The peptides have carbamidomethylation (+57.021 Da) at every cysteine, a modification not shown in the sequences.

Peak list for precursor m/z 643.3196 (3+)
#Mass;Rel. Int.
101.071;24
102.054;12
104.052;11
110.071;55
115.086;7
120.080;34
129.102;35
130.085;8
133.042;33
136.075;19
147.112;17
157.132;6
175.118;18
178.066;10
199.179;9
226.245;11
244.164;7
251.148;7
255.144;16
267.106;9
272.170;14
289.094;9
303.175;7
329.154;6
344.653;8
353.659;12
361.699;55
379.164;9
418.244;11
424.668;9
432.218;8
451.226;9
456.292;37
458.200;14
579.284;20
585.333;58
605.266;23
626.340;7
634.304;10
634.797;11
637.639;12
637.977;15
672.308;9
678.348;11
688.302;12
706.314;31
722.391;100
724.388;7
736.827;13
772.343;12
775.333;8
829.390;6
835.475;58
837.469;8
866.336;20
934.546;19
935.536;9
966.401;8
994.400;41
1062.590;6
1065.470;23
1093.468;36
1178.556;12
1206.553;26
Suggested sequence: RGDEFTCQVIHEALPR
How sure: confident
Modifications: only the fixed ones | Elemental formula: C82H130N26O26S | Theoretical neutral mass: 1926.9370 Da | Explained intensity: 78% | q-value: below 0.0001
Fragment assignments: imm. Q 101.071; imm. E 102.054; imm. H 110.071; imm. F 120.080; imm. C(cam) 133.042; y1 175.118; internal-IH 251.148; y2-NH3 255.144; internal-HE 267.106; y2 272.170; internal-CQ 289.094; b3 329.154; b6-H2O(2+) 344.653; b6(2+) 353.659; y6(2+) 361.699; y7(2+) 418.244; b7-H2O(2+) 424.668; internal-IHEA 451.226; y4 456.292; b4 458.200; y5 585.333; b5 605.266; precursor-NH3(3+) 637.639; precursor-NH3(3+) isotope 637.977; b11(2+) 672.308; b6-H2O 688.302; b6 706.314; y6 722.391; b12(2+) 736.827; b13(2+) 772.343; y7 835.475; b7 866.336; y8 934.546; a8 966.401; b8 994.400; a9 1065.470; b9 1093.468; a10 1178.556; b10 1206.553

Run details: Proteolysis: trypsin. Instrument: Orbitrap Exploris 480.